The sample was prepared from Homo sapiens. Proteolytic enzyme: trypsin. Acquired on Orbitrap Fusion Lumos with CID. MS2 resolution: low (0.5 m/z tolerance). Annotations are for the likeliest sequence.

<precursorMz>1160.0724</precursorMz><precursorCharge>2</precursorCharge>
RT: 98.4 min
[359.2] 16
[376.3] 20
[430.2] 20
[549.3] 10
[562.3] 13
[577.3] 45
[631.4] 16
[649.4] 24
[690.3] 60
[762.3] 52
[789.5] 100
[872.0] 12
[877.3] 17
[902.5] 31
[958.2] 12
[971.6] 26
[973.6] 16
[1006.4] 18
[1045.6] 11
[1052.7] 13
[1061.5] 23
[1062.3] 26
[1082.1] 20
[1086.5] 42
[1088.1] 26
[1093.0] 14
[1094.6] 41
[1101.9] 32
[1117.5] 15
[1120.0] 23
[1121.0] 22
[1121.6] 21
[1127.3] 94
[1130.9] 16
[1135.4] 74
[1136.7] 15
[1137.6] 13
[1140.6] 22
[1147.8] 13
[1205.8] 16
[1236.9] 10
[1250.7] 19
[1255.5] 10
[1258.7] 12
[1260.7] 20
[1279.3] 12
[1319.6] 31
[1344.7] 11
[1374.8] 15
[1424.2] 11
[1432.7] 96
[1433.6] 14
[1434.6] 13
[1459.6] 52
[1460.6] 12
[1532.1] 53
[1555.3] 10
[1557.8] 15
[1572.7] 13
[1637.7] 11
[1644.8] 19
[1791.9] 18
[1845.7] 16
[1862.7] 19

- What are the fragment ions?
  359.2 b1; 376.3 y1; 430.2 b2; 549.3 a3; 562.3 y3; 577.3 b3; 631.4 y4-18; 649.4 y4; 690.3 b4; 762.3 y5; 789.5 b5; 872.0 y13(2+); 877.3 y6; 902.5 b6; 971.6 b7-98; 1006.4 y7; 1086.5 b8-98; 1117.5 y8-18; 1135.4 y8; 1319.6 y10-98; 1344.7 b10-98; 1432.7 y11-98; 1433.6 y11-98 M+1; 1459.6 b11-98; 1460.6 b11-98 M+1; 1557.8 b11; 1572.7 b12-98; 1644.8 y13-98; 1791.9 y14-98

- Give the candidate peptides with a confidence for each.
  [TMT6plex]-EAFLVLS[Phospho]DEEDISGEK[TMT6plex], confident